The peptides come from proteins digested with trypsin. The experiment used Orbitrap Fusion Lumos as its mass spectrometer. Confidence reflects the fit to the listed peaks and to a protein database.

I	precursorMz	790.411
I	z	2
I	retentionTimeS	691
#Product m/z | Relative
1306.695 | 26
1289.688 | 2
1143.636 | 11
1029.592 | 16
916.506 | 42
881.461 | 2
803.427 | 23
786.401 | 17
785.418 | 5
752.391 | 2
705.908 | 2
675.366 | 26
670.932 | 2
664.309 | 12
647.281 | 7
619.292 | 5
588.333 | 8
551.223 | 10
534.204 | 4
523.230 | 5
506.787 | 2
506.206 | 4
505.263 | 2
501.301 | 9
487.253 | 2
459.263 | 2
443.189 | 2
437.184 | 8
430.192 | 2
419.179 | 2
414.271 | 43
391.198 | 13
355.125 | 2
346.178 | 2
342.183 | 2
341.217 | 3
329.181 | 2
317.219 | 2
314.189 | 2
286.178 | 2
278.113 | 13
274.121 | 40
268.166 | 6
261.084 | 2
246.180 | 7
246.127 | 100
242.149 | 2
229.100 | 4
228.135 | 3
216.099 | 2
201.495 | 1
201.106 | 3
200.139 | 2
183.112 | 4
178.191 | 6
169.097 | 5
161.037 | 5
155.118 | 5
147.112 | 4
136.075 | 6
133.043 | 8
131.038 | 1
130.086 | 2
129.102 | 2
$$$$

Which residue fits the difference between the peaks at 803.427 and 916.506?
gap=113.079; residue=leucine or isoleucine (L/I); residue mass=113.084

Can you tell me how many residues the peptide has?
Number of residues: 14.

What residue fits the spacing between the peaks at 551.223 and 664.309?
Delta = 113.086; match: leucine or isoleucine (L/I) (residue mass 113.084).

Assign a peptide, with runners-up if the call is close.
C(cam)IYNLLQSSSPAVK (confidence 99%)

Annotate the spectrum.
129.10 = y1-H2O | 130.09 = y1-NH3 | 133.04 = a1 | 136.08 = imm. Y | 147.11 = y1 | 169.10 = internal PA | 200.14 = internal NL-CO | 216.10 = internal QS | 228.14 = internal NL | 242.15 = internal LQ | 246.13 = a2 | 246.18 = y2 | 268.17 = internal PAV | 274.12 = b2 | 278.11 = internal YN | 317.22 = y3 | 329.18 = y7-H2O^2+ | 341.22 = internal NLL | 391.20 = internal IYN | 414.27 = y4 | 437.18 = b3 | 501.30 = y5 | 506.79 = y10-NH3^2+ | 523.23 = a4 | 534.20 = b4-NH3 | 551.22 = b4 | 588.33 = y6 | 647.28 = b5-NH3 | 664.31 = b5 | 675.37 = y7 | 785.42 = y8-H2O | 786.40 = y8-NH3 | 803.43 = y8 | 916.51 = y9 | 1029.59 = y10 | 1143.64 = y11 | 1306.70 = y12